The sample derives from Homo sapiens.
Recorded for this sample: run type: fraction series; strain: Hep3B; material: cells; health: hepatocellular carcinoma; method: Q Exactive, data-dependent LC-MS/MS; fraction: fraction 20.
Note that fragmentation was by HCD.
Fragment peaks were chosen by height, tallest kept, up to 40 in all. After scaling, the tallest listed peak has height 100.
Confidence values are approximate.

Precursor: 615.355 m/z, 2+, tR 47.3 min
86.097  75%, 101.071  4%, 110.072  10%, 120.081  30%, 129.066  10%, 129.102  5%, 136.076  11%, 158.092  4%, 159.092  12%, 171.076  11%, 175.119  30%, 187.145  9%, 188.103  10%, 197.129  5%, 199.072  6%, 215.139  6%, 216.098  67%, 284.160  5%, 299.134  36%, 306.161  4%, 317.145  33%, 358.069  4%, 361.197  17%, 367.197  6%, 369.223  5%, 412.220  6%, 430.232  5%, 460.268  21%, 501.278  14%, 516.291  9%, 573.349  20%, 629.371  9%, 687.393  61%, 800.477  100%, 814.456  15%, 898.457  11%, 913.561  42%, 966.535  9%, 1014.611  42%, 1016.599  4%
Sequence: TNTLLNLVWR
How sure: 99%
Monoisotopic mass: 1228.6928 Da
Cleavages seen: 8 of 9
Neutral mass: 1228.695 Da
Interpreted peaks: 86.097 is imm L/I, 158.092 is y1-17, 159.092 is imm W, 175.119 is y1, 187.145 is int TL-28, 188.103 is a2, 197.129 is int TL-18, 199.072 is b2-17, 215.139 is int TL, 216.098 is b2, 299.134 is b3-18, 317.145 is b3, 361.197 is y2, 412.220 is b4-18, 430.232 is b4, 460.268 is y3, 573.349 is y4, 687.393 is y5, 800.477 is y6, 913.561 is y7, 1014.611 is y8